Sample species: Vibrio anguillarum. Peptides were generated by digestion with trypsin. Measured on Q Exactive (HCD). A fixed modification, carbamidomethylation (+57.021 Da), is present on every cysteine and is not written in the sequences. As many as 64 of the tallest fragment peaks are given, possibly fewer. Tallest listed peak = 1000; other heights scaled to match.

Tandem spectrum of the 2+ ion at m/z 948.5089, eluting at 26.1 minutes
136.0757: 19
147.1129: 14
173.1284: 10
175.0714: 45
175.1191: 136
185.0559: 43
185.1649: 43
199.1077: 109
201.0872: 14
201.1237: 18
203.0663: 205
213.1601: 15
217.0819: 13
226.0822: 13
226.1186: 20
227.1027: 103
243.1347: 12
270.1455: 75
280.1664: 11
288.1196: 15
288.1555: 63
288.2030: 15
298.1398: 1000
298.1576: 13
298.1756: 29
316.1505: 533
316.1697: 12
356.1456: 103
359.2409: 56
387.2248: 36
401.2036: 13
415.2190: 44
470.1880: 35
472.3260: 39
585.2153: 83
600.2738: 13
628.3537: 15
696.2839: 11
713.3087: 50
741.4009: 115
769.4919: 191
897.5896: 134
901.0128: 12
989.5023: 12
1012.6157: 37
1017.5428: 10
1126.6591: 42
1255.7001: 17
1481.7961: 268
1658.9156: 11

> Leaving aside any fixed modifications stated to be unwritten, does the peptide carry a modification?
Negative.

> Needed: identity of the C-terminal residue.
R, arginine.

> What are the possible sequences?
* DSLVPEENDKPTVIALR - 0.99

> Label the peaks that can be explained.
173.13 (int SL-CO), 175.07 (a2), 175.12 (y1), 185.06 (b2-H2O), 185.16 (int LV-CO), 199.11 (int PT), 201.12 (int SL), 203.07 (b2), 213.16 (int LV), 227.10 (int PE), 280.17 (int PTV-H2O), 288.16 (a3), 288.20 (y2), 298.14 (b3-H2O), 298.18 (int PTV), 316.15 (b3), 356.15 (int PEE), 359.24 (y3), 387.22 (a4), 415.22 (b4), 470.19 (int PEEN), 472.33 (y4), 585.22 (int PEEND), 628.35 (y11^2), 713.31 (int PEENDK), 741.40 (y13^2), 769.49 (y7), 897.59 (y8), 1012.62 (y9), 1126.66 (y10), 1255.70 (y11), 1481.80 (y13)

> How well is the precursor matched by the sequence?
Theoretical m/z 948.5073; mass error +1.7 ppm.

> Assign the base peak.
The peak at m/z 298.1398 comes from b3-H2O, that is, the first 3 residues (DSL), charge 1+ after loss of water.

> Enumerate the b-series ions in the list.
b2, b3 and b4.

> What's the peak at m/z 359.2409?
m/z 359.2409 is assigned as y3, that is, the last 3 residues (ALR), charge 1+.